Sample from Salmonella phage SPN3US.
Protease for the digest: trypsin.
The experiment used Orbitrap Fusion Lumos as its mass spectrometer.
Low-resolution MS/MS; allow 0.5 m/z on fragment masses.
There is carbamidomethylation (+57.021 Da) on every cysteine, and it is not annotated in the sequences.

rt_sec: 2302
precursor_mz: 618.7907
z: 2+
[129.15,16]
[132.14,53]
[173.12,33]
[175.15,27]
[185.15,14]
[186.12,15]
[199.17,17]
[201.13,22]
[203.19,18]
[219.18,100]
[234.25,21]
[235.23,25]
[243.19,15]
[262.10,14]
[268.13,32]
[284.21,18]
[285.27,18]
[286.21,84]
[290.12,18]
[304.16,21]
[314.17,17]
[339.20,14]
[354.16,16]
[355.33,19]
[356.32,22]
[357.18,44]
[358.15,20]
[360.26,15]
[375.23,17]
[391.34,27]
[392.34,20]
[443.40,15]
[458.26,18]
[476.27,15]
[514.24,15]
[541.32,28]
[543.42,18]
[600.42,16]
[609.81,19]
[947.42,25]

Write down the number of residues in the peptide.
The peptide is 12 residues long.

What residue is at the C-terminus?
Leucine or isoleucine, written L/I.

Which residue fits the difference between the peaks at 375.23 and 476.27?
Peak-to-peak difference 101.04; matches threonine (T), residue mass 101.05.

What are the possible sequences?
DSTATTQQNASL (99%)

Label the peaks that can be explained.
y1 at 132.14, a2 at 175.15, b2-H2O at 185.15, y2-H2O at 201.13, b2 at 203.19, y2 at 219.18, b3-H2O at 286.21, y3 at 290.12, b3 at 304.16, b4-H2O at 357.18, b4 at 375.23, b5-H2O at 458.26, b5 at 476.27, precursor-H2O++ at 609.81, b9 at 947.42

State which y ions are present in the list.
y1, y2 and y3.

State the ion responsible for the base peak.
The peak at m/z 219.18 is assigned to y2, which represents the last 2 residues (SL), charge 1+.

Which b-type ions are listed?
b2, b3, b4, b5 and b9.